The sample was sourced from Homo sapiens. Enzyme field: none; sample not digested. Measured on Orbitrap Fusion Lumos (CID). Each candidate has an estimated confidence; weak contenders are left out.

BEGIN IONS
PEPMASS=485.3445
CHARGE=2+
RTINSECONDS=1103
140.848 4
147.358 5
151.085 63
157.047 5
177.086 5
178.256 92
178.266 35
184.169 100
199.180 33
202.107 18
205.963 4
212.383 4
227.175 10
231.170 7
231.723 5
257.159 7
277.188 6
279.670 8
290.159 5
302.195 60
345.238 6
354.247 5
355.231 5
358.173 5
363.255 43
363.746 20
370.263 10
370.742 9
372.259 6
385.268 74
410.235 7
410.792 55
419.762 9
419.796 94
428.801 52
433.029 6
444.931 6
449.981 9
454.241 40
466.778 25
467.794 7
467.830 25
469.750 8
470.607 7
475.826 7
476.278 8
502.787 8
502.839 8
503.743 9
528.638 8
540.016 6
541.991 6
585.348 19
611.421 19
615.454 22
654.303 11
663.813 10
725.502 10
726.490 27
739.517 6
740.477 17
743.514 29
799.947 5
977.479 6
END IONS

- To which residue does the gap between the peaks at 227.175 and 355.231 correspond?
  The distance between the peaks is 128.056, which fits the residue mass of glutamine (Q), 128.059.

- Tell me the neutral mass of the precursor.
  In daltons, 968.674, from (m/z − 1.00728) × 2.

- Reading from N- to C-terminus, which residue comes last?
  Leucine or isoleucine [L/I].

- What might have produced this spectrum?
  LIQKKKVL
Posterior probability: 99%

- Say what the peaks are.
  a2 199.180 | b2 227.175 | y2 231.170 | b3 355.231 | y6-NH3²⁺ 363.746 | b6²⁺ 370.263 | y6²⁺ 372.259 | b7-H2O²⁺ 410.792 | b7²⁺ 419.796 | y7²⁺ 428.801 | b5 611.421 | y5 615.454 | y6-NH3 726.490 | b6 739.517 | y6 743.514

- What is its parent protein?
  ATP-dependent DNA helicase Q1 (RECQL, P46063), residues 35 to 42.

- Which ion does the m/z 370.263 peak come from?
  Ion b6²⁺ is the peak at m/z 370.263: the first 6 residues (LIQKKK), charge 2+.

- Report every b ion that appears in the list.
  b2, b3, b5, b6 and b7.

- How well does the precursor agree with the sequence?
  From the calculated m/z, 485.3446, an error of -0.2 ppm follows.